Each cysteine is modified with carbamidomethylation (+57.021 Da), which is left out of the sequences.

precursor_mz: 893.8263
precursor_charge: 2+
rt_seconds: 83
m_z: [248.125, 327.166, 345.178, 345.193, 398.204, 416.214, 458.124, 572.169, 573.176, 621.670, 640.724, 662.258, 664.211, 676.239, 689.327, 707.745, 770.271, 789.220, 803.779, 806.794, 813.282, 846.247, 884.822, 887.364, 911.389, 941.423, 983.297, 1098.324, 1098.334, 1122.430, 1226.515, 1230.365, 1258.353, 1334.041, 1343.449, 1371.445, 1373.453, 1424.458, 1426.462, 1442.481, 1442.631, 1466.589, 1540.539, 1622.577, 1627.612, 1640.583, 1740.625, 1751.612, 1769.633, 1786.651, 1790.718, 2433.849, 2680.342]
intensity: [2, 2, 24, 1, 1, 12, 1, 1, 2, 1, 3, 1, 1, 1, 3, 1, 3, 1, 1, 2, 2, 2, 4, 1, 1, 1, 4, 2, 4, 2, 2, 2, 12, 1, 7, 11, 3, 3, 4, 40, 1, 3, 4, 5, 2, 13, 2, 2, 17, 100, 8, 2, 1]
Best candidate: CCHNGCGHDCIAPTQ
Posterior probability: 0.50
Alternatives: CCHNGCGHDCLAPTQ, probability 0.50
Peaks accounted for, assuming the first: 248.13 y2+ | 327.17 y3-H2O+ | 345.18 y3+ | 398.20 y4-H2O+ | 416.21 y4+ | 458.12 b3+ | 572.17 b4+ | 689.33 y6+ | 770.27 b13++ | 789.22 b6+ | 846.25 b7+ | 884.82 precursor-H2O++ | 941.42 y8+ | 983.30 b8+ | 1098.33 b9+ | 1230.37 a10+ | 1258.35 b10+ | 1343.45 a11+ | 1371.45 b11+ | 1424.46 b12-H2O+ | 1442.48 b12+ | 1466.59 y13+ | 1622.58 b14-H2O+ | 1640.58 b14+ | 1786.65 precursor+

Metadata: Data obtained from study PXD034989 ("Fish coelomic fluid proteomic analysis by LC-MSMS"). Protease for the digest: trypsin. Measurements were performed with timsTOF Pro as the instrument.